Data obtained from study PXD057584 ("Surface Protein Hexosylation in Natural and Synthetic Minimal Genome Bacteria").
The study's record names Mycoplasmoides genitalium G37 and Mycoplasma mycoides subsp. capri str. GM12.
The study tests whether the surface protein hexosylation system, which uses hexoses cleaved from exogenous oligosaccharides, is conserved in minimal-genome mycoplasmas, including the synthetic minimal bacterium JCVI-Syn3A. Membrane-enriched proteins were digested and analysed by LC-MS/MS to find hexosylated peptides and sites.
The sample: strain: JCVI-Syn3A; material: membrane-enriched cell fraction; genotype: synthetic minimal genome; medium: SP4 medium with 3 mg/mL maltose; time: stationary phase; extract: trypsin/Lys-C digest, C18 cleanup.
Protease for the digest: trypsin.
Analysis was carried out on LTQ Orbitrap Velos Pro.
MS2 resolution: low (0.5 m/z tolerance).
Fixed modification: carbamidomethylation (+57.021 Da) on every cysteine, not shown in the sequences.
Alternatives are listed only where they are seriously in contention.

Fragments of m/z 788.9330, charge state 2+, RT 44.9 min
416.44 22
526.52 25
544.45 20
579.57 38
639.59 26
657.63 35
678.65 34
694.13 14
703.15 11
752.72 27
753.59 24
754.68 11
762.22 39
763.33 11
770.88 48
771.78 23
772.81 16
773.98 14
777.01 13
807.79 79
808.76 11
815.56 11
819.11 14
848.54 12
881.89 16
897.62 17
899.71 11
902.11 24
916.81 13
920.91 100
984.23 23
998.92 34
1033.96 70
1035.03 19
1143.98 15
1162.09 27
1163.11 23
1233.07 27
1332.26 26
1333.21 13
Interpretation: SLDDILIEVYAVAR, 0.99
Molecular formula: C71H117N17O23 | Monoisotopic mass: 1575.8508 Da | Precursor mass error: +0.4 ppm | Explained intensity: 71% | Backbone bonds with an ion: 7 of 13 | Source protein: Protein translocase subunit SecA (secA, Q6MUE3) | Position in protein: 49-62 | Residues whose order the peaks leave open: S1-I5, V12-R14
Peak annotations:
416.44 22 y4
526.52 25 b5-H2O
544.45 20 b5
579.57 38 y5
639.59 26 b6-H2O
657.63 35 b6
678.65 34 y6
694.13 14 unassigned
703.15 11 unassigned
752.72 27 b7-H2O
753.59 24 unassigned
754.68 11 unassigned
762.22 39 unassigned
763.33 11 unassigned
770.88 48 b7
771.78 23 b7 isotope
772.81 16 unassigned
773.98 14 unassigned
777.01 13 unassigned
807.79 79 y7
808.76 11 y7 isotope
815.56 11 unassigned
819.11 14 unassigned
848.54 12 unassigned
881.89 16 b8-H2O
897.62 17 unassigned
899.71 11 b8
902.11 24 unassigned
916.81 13 unassigned
920.91 100 y8
984.23 23 unassigned
998.92 34 b9
1033.96 70 y9
1035.03 19 y9 isotope
1143.98 15 b10-H2O
1162.09 27 b10
1163.11 23 b10 isotope
1233.07 27 b11
1332.26 26 unassigned
1333.21 13 unassigned